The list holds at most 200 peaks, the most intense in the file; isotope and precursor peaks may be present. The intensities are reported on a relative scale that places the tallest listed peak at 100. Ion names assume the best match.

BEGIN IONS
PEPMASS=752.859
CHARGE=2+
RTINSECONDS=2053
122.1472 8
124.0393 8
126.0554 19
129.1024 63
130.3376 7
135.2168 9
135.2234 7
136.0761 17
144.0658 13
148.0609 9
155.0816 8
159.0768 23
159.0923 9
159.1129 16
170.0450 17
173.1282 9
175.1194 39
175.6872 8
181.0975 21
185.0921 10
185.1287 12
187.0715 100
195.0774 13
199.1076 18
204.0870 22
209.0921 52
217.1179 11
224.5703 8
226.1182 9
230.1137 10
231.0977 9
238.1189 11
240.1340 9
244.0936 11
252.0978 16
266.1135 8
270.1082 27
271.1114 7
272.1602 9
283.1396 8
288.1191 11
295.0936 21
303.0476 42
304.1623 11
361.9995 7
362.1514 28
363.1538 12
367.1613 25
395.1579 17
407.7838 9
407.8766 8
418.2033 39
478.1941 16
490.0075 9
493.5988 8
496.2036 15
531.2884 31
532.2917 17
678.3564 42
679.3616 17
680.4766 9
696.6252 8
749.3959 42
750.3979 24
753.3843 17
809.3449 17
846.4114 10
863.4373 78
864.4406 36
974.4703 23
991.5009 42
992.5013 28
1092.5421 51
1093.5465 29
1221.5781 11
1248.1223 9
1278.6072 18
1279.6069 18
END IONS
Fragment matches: [(155.08, "int PG"), (159.08, "int GE-CO"), (175.12, "y1+"), (187.07, "int GE"), (199.11, "a2+"), (209.09, "b2-H2O+"), (230.11, "int TQ"), (231.10, "int ET"), (244.09, "int NE"), (266.11, "b3-H2O+"), (270.11, "int GET-H2O"), (271.11, "int GET-H2O 13C"), (288.12, "int GET"), (304.16, "y2+"), (395.16, "b4-H2O+"), (418.20, "y3+"), (496.20, "b5-H2O+"), (531.29, "y4+"), (532.29, "y4+ 13C"), (678.36, "y5+"), (679.36, "y5+ 13C"), (749.40, "y6+"), (750.40, "y6+ 13C"), (809.34, "b8-H2O+"), (846.41, "y7-NH3+"), (863.44, "y7+"), (864.44, "y7+ 13C"), (974.47, "y8-NH3+"), (991.50, "y8+"), (992.50, "y8+ 13C"), (1092.54, "y9+"), (1093.55, "y9+ 13C"), (1221.58, "y10+"), (1278.61, "y11+"), (1279.61, "y11+ 13C")]
Putative peptide: EPGETQNAFLNER, probability 0.99
Mods: none; Intensity explained: 61%; Species: Homo sapiens; Termini: one end was not made by the enzyme

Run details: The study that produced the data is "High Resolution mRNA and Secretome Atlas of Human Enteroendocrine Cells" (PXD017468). Organism(s): Homo sapiens. For digestion, trypsin was used. The instrument in this experiment was Q Exactive HF; ions were fragmented by HCD.